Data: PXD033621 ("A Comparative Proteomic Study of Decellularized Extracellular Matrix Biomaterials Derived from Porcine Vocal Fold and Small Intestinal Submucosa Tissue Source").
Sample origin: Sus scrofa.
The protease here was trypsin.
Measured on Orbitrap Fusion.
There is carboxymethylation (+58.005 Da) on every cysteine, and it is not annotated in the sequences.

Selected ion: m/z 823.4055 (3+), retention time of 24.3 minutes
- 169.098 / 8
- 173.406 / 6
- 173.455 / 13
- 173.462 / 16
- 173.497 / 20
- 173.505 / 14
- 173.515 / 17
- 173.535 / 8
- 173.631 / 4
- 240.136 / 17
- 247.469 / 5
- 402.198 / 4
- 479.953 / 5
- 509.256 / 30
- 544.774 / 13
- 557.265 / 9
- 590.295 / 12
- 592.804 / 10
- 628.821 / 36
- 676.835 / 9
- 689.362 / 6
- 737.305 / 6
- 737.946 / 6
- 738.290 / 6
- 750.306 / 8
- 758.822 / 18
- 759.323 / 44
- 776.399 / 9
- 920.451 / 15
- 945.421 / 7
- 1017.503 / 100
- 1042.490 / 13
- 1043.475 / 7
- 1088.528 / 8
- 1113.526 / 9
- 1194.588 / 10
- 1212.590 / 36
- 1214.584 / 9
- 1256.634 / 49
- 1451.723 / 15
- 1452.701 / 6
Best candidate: AVKDGEGPASGSGVPAAPGSSVGQGGGSK (0.90)
Modified residues: none; Matched intensity: 58%; Backbone bonds with an ion: 8 of 28; Measured neutral mass: 2467.195 Da; Residues the ladder does not order: A1-G13, P15-A16, G19-S20, G23-K29
Marked peaks: 590.295 is y7+, 689.362 is y8+, 776.399 is y9+, 920.451 is y11+, 1017.503 is y12+, 509.256 is y12++, 544.774 is y13++, 1256.634 is y15+, 628.821 is y15++, 1113.526 is b13+, 557.265 is b13++, 1212.590 is b14+, 1451.723 is b17+, 1194.588 is b14-H2O+, 169.098 is int. PA, 240.136 is int. PAA